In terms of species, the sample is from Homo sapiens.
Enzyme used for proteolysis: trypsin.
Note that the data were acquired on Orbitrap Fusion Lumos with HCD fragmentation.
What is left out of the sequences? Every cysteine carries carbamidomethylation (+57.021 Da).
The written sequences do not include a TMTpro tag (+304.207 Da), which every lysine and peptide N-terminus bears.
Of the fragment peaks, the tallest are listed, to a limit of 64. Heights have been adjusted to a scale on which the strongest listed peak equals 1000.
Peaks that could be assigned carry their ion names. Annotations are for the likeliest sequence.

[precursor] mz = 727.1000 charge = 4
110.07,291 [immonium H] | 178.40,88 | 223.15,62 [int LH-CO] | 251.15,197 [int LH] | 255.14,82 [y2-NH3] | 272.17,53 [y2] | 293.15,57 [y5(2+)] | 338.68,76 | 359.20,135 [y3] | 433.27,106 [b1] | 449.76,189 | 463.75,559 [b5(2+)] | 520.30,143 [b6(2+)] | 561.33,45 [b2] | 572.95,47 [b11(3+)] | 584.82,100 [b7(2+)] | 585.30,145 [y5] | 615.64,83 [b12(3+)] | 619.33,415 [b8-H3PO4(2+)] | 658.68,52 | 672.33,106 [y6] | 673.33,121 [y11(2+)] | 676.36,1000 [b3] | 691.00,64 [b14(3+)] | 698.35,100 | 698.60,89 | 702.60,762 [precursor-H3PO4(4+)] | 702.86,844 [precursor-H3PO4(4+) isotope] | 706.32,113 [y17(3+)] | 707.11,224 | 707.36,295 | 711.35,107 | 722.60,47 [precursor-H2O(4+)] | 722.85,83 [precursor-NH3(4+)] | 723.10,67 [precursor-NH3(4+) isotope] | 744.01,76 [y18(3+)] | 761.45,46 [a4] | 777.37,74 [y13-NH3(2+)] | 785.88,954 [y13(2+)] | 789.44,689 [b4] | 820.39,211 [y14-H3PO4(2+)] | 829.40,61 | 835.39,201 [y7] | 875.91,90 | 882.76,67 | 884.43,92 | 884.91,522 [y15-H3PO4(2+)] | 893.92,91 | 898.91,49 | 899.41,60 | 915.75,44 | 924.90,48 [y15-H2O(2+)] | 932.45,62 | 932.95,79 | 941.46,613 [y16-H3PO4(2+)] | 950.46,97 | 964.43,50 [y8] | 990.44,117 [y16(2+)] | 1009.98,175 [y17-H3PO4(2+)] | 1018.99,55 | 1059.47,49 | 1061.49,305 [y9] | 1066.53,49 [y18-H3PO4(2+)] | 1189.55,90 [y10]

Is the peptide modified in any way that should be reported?
Affirmative: phosphorylation on S8.

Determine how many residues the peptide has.
21 residues long.

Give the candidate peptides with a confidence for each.
1) QQDLHLES[+79.9663]PQRQPEYSPESPR: 99%

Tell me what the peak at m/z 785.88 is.
The annotation at m/z 785.88 is y13(2+), which stands for the last 13 residues (PQRQPEYSPESPR), charge 2+.